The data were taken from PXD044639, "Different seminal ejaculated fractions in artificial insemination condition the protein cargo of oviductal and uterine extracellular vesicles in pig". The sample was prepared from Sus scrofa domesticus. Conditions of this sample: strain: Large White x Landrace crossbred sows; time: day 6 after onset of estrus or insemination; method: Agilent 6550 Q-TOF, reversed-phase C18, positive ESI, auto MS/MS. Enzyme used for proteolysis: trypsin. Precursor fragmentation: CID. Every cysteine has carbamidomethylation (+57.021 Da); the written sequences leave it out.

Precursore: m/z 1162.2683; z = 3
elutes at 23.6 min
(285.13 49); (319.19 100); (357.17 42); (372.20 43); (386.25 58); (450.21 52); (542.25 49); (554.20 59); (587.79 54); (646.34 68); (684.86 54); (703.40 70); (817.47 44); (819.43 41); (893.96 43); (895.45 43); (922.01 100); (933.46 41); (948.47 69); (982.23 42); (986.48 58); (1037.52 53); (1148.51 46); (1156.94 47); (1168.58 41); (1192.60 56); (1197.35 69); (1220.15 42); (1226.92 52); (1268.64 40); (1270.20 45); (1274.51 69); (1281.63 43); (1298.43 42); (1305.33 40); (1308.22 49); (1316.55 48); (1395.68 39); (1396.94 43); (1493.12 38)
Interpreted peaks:
y3+: 319.19
b13-H2O++: 646.34
y18++: 893.96
b18-NH3++: 933.46
y9+: 948.47
Proposed peptides:
  STSTVPSHQATVLLFEPSNGSLLAVMDGNVITAK | tentative
Precursor neutral mass: 3483.783 Da